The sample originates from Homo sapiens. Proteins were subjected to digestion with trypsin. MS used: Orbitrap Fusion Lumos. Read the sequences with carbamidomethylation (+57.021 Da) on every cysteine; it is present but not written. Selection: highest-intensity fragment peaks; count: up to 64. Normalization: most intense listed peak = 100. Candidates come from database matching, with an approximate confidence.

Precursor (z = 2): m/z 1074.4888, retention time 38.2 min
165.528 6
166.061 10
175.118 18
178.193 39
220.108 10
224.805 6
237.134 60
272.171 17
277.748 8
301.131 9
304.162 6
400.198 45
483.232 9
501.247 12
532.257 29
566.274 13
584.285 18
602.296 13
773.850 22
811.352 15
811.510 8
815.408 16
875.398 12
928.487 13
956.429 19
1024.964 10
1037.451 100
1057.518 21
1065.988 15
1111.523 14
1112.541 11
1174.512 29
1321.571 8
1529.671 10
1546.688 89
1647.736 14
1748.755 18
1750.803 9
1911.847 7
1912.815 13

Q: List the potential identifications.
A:
* VHYTTPQFHPEGAGACYGR	99%

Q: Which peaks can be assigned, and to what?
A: 175.118: y1, 811.352: y8, 1037.451: y10, 1174.512: y11, 1321.571: y12, 1546.688: y14, 773.850: y14++, 1647.736: y15, 1748.755: y16, 1911.847: y17, 956.429: y17++, 1024.964: y18++, 237.134: b2, 400.198: b3, 501.247: b4, 602.296: b5, 1111.523: b9, 1529.671: y14-NH3, 483.232: b4-H2O, 584.285: b5-H2O, 1065.988: p-NH3++, 301.131: internal-HY

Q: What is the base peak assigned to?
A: The peak at m/z 1037.451 is assigned to y10, which represents the last 10 residues (PEGAGACYGR), charge 1+.

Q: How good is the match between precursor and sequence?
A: The calculated value is m/z 1074.4894, and the resulting error is -0.6 ppm.

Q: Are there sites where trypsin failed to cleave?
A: No missed sites.